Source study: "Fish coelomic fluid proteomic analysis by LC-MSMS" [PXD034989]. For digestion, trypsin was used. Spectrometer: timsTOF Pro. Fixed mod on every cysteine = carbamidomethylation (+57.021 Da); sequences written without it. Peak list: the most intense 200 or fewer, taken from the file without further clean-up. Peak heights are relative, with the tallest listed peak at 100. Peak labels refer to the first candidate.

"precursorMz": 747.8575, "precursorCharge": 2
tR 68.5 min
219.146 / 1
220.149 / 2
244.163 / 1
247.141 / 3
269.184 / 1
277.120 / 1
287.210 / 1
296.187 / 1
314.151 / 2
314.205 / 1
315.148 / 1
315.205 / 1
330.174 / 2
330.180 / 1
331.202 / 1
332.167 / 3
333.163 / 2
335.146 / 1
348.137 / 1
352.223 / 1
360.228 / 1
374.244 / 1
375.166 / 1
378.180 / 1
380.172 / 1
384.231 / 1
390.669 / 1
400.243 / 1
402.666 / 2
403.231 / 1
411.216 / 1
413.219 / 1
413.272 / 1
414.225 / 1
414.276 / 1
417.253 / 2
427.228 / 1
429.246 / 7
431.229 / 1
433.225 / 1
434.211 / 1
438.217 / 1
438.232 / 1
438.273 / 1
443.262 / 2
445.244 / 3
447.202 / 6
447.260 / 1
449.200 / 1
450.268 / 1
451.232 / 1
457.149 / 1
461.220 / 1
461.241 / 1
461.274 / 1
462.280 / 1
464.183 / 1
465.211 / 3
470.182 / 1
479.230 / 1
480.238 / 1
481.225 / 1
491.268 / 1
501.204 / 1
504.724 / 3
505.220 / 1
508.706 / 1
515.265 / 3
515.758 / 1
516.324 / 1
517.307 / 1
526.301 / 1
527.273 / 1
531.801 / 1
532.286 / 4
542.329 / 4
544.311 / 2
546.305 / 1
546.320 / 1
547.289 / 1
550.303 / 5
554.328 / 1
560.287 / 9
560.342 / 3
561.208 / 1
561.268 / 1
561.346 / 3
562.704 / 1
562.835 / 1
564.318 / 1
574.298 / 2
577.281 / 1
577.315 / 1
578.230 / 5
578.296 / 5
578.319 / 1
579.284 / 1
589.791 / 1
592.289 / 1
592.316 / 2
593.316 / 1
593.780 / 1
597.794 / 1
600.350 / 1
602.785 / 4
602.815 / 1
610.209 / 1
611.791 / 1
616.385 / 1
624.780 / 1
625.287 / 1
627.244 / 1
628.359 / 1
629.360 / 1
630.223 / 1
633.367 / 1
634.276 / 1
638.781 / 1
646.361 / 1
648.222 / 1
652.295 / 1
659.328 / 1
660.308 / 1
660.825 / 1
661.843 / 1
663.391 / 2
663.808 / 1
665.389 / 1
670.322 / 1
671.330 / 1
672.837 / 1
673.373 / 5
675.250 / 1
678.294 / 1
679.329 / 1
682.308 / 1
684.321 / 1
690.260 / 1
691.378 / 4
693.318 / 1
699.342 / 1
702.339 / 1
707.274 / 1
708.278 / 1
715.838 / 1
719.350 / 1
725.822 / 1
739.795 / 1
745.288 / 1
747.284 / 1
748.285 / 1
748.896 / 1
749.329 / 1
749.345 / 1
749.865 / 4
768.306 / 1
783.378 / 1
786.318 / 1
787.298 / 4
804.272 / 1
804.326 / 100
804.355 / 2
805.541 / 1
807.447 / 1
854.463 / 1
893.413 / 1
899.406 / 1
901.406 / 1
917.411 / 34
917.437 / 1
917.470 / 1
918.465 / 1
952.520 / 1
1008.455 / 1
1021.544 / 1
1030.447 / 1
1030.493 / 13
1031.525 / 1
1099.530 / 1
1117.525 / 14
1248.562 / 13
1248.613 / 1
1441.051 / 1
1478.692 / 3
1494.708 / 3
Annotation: 335.146 y2, 464.183 y3, 578.230 y4, 707.274 y5, 804.326 y6, 402.666 y6(2+), 917.411 y7, 1030.493 y8, 515.758 y8(2+), 1117.525 y9, 1248.562 y10, 624.780 y10(2+), 247.141 b2, 378.180 b3, 465.211 b4, 578.296 b5, 691.378 b6, 917.470 b8, 1031.525 b9, 561.208 y4-17, 786.318 y6-18, 787.298 y6-17, 899.406 y7-18, 1099.530 y9-18, 447.202 b4-18, 560.287 b5-18, 673.373 b6-18, 219.146 a2, 550.303 a5, 314.205 internal SLL, 431.229 internal VMSL, 445.244 internal MSLL, 470.182 internal PENE, 708.278 y5 M+1
Proposed sequence: FVMSLLPENECR
Reliability: 99%
Formula: C64H103N17O20S2
Calculated mass: 1493.7007 Da
Intensity explained: 63%
Protein match: Destrin-like (cfl1l, A0A8C9YPG2)
Observed mass: 1493.700 Da
Residues whose order the peaks leave open: F1-V2, C11-R12